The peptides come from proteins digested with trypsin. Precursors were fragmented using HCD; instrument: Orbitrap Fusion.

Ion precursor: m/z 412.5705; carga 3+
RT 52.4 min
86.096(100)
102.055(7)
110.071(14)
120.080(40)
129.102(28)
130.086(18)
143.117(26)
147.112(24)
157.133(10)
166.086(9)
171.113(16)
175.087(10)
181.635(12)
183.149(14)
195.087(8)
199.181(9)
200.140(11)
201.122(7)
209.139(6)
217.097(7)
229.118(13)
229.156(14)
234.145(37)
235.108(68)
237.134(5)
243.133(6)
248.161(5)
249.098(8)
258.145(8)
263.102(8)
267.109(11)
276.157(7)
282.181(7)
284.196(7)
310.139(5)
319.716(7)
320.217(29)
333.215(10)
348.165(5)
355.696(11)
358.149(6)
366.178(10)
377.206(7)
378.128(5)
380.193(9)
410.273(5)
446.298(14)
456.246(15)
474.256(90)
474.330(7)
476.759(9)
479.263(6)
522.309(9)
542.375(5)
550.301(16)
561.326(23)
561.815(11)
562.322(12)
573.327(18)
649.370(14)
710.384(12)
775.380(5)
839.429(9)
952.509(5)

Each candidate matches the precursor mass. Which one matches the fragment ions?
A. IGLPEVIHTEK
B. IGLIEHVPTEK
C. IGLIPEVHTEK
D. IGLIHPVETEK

Best fit: B
Matched b and y ions stand at 8 for A, 13 for B, 9 for C and 9 for D.

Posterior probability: 0.99
Annotation:
m/z 86.096: imm L/I
m/z 102.055: imm E
m/z 110.071: imm H
m/z 129.102: y1-H2O
m/z 130.086: y1-NH3
m/z 143.117: a2
m/z 147.112: y1
m/z 171.113: b2
m/z 209.139: int HV-CO
m/z 229.118: y4-NH3^2
m/z 237.134: int HV
m/z 243.133: int IE
m/z 249.098: int EH-H2O
m/z 258.145: y2-H2O
m/z 267.109: int EH
m/z 276.157: y2
m/z 284.196: b3
m/z 348.165: int EHV-H2O
m/z 355.696: y6^2
m/z 366.178: int EHV
m/z 377.206: y3
m/z 380.193: int IEH
m/z 456.246: y4-H2O
m/z 474.256: y4
m/z 476.759: y8^2
m/z 479.263: int IEHV
m/z 561.815: y10^2
m/z 562.322: y10^2 M+1
m/z 573.327: y5
m/z 710.384: y6
m/z 839.429: y7
m/z 952.509: y8